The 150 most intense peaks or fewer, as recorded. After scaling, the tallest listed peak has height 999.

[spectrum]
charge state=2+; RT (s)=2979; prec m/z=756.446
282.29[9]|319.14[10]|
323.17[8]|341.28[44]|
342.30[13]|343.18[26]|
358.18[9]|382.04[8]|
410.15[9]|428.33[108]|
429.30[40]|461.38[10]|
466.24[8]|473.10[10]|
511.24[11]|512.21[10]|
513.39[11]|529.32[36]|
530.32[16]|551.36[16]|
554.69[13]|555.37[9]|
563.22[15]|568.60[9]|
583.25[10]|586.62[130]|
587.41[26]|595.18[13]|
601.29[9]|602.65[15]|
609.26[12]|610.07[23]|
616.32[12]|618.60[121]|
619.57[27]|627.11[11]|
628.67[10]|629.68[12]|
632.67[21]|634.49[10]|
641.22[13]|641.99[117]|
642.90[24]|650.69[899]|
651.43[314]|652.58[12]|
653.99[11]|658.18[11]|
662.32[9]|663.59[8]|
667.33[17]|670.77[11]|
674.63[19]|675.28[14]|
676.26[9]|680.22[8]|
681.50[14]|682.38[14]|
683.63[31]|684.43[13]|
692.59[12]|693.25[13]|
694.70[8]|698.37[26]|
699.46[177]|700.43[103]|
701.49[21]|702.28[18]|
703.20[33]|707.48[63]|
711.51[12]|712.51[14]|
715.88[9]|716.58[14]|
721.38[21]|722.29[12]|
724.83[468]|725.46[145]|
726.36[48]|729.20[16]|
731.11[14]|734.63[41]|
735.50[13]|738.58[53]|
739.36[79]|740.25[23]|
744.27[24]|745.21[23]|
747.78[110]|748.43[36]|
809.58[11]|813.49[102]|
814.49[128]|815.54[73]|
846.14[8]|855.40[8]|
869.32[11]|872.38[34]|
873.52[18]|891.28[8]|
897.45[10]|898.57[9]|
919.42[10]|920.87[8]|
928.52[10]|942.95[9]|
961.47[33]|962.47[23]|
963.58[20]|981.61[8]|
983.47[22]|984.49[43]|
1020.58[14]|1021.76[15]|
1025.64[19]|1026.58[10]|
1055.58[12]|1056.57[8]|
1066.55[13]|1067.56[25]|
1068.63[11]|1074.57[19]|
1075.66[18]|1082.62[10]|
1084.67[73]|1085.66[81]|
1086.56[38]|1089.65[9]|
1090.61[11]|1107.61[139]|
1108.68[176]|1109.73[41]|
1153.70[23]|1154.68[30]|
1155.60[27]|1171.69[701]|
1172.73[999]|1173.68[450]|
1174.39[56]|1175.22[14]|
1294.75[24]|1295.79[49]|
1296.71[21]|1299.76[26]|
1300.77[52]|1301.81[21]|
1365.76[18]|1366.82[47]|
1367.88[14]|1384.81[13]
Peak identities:
- 428.33: y4
- 529.32: y5 +T
- 699.46: y7 +GL
- 814.49: y8 +D
- 961.47: y9 +M[Oxidation]
- 1171.69: y11 +PI
- 586.62: y11^2
- 1299.76: y12 +K
- 650.69: y12^2
- 341.28: b3 +VIK
- 698.37: b6 +PIM[Oxidation]
- 813.49: b7 +D
- 983.47: b9 +GL
- 1084.67: b10 +T
- 1294.75: b12 +PI
- 1154.68: y11-17
- 1067.56: b10-17
- 747.78: precursor-18^2
- 429.30: y4 isotope
- 530.32: y5 isotope
- 700.43: y7 isotope
- 815.54: y8 isotope
- 962.47: y9 isotope
- 1068.63: b10-17 isotope
- 1155.60: y11-17 isotope
Peptide: VIKPIM[Oxidation]DGLTPIAK
Confidence in the match: 0.99
Mods: oxidation on M6 | Molecular formula: C69H122N16O19S | Bond coverage: 8 of 13 | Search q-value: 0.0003 | Protein: PTS system galactitol-specific EIIC component (gatC, P69832) | Protein positions: 263-276 | Protein's organism: Escherichia coli | Precursor neutral mass: 1510.877 Da | Order not shown by the fragments: V1-I2, P4-I5, G8-L9, P11-I12, A13-K14

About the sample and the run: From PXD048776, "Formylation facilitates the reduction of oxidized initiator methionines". Origin (species): Escherichia coli. Sample details: method: C18 nanoLC, Orbitrap Fusion Lumos, positive mode, DDA CID. Proteolytic enzyme: trypsin. The fragmentation method was CID. Expect fragment mass errors of up to 0.5 m/z.